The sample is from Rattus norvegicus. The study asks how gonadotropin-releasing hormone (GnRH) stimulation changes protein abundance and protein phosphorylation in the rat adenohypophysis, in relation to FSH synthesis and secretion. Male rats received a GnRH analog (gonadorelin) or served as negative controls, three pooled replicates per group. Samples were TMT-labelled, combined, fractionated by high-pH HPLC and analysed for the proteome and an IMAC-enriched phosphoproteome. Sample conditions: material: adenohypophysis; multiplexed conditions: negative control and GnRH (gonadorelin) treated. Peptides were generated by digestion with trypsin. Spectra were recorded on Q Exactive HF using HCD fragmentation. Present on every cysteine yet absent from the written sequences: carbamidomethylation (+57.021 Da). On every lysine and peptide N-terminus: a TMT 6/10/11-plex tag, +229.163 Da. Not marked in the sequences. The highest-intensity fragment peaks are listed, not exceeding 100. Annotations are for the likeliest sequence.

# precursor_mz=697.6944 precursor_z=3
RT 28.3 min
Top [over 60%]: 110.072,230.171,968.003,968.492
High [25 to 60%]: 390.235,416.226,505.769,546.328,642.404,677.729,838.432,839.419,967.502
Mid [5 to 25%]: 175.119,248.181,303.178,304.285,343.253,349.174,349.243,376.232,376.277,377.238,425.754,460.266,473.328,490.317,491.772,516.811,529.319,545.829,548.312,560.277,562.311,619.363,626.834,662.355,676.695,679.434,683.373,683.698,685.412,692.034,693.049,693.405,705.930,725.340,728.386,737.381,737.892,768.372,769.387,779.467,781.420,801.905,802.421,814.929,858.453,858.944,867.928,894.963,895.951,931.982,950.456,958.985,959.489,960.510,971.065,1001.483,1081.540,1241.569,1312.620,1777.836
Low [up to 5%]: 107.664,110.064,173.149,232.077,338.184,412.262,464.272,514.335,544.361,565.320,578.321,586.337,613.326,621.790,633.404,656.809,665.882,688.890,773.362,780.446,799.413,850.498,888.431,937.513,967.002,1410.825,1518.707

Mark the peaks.
| m/z | ion |
|---|---|
| 175.119 | y1 +R |
| 303.178 | y2 +Q |
| 560.277 | y4 +QE |
| 349.174 | y5^2 +H |
| 768.372 | y6 +A |
| 839.419 | y7 +A |
| 1081.540 | y9 +IE |
| 1241.569 | y10 +C |
| 1312.620 | y11 +A |
| 656.809 | y11^2 |
| 725.340 | y12^2 +H |
| 343.253 | b1 +I |
| 529.319 | b3 +GE |
| 642.404 | b4 +L |
| 779.467 | b5 +H |
| 390.235 | b5^2 |
| 850.498 | b6 +A |
| 425.754 | b6^2 |
| 505.769 | b7^2 +C |
| 562.311 | b8^2 +I |
| 626.834 | b9^2 +E |
| 662.355 | b10^2 +A |
| 894.963 | b14^2 |
| 958.985 | b15^2 +Q |
| 950.456 | y8-H2O |
| 773.362 | y13-NH3^2 |
| 110.072 | Imm-H |
| 230.171 | tag ion |
| 959.489 | b15^2+i |

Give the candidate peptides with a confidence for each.
IGELHACIEAAHQEQR 0.99
Another precursor seems to contribute: FSTYASDKDENK (3+), giving y1 376.277, b2 464.272, y2 490.317, b3 565.320, y3 619.363, b4 728.386, b7 1001.483